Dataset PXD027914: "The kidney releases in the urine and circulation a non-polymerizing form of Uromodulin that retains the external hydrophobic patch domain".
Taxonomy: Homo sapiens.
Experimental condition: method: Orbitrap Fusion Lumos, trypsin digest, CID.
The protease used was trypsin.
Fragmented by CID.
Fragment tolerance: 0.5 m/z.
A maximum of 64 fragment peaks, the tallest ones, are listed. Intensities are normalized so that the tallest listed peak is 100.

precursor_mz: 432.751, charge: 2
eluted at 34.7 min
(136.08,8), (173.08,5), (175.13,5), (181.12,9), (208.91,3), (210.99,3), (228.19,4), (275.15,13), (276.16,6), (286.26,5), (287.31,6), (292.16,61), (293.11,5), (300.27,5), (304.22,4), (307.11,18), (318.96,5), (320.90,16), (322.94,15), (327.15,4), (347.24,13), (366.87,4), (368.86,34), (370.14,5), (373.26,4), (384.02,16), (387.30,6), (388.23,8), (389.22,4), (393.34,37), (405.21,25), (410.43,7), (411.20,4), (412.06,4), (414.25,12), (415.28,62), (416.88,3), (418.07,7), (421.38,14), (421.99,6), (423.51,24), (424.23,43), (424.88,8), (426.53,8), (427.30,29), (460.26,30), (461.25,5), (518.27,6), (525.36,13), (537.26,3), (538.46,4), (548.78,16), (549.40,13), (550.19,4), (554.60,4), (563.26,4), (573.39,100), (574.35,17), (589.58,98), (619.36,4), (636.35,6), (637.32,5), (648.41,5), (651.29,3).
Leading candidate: YQLLATR
Probability correct: 98%
Molecular formula: C39H65N11O11
Share of listed intensity explained: 36%
Backbone bonds with an ion: 5 of 6
Order not shown by the fragments: Y1-Q2
Labelled peaks:
175.13  y1+
276.16  y2+
347.24  y3+
460.26  y4+
573.39  y5+
292.16  b2+
405.21  b3+
518.27  b4+
275.15  b2-NH3+
387.30  b3-H2O+
388.23  b3-NH3+
424.23  prec-H2O++
461.25  y4+ 13C
574.35  y5+ 13C